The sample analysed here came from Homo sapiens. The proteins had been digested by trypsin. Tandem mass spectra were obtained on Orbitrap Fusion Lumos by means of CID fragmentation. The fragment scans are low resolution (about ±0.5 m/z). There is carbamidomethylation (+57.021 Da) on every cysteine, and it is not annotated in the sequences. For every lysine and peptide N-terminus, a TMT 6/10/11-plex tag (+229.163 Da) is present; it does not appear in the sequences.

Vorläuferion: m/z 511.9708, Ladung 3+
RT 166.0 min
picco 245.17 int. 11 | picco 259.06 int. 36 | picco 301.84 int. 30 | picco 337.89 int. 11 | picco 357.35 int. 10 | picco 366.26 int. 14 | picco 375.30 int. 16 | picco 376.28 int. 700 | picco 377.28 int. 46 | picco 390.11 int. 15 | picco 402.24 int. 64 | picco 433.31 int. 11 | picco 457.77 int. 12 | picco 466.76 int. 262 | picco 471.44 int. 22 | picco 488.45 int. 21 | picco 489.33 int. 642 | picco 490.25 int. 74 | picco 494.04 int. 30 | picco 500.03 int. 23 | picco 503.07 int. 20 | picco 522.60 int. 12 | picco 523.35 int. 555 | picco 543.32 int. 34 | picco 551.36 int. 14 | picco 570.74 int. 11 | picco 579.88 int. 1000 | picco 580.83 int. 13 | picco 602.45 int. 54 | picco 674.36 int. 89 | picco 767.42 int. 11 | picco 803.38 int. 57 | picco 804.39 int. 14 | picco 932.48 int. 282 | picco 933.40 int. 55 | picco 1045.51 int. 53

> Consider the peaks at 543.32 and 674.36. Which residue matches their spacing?
The step is 131.04; methionine (M) has residue mass 131.04 and matches it.

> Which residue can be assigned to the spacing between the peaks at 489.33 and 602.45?
For a gap of 113.12, the match is leucine or isoleucine (L/I), with residue mass 113.08.

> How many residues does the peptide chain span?
It contains 9 residues.

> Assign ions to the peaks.
376.28,y1 +K
489.33,y2 +L
602.45,y3 +I
301.84,y3++
543.32,b3 +EAL
674.36,b4 +M
803.38,b5 +E
932.48,b6 +E
466.76,b6++
1045.51,b7 +I
523.35,b7++
579.88,b8++ +L
471.44,y2-H2O
377.28,y1 isotope
490.25,y2 isotope
804.39,b5 isotope
933.40,b6 isotope

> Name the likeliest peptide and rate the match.
EALMEEILK (near certain, 99%)

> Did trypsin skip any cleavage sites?
None were missed.

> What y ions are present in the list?
y1, y2 and y3.

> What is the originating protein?
Protein bicaudal D homolog 1 (BICD1, Q96G01), residues 668 to 676 (shared; other genes: 1).

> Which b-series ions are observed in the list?
b3, b4, b5, b6, b7 and b8.